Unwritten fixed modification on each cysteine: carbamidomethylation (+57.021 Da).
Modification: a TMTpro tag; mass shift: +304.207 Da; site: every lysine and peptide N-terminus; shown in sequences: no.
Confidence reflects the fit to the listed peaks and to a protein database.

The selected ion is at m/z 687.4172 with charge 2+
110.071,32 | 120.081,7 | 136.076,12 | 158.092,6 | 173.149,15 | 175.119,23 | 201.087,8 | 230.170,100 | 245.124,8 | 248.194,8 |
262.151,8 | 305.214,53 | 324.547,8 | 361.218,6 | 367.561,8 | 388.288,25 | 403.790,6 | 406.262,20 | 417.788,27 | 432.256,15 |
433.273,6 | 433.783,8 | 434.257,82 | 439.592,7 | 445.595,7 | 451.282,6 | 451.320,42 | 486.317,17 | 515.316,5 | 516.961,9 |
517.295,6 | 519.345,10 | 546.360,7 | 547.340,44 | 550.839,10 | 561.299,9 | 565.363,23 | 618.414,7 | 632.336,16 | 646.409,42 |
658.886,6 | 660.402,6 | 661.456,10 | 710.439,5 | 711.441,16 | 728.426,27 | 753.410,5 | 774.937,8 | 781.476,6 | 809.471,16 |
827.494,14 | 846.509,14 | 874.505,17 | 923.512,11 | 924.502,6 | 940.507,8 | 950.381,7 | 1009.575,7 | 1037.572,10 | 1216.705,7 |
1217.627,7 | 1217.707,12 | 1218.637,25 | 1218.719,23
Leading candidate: ELAAYAK
Est. probability: 70%
Could also be: none of these, 30%
Peak identities: 136.08 [Imm-Y], 305.21 [whole tag], 406.26 [a1], 434.26 [b1], 451.32 [y1], 519.35 [a2], 547.34 [b2], 827.49 [y5], 923.51 [b6]

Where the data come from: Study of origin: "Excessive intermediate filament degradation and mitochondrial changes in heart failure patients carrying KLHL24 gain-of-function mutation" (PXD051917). The biological material was derived from Homo sapiens. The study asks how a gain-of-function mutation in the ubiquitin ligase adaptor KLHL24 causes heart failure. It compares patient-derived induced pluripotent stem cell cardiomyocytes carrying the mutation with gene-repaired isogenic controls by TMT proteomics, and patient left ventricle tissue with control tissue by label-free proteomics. Protein cleavage by trypsin. Run on Orbitrap Exploris 480, fragmented with HCD.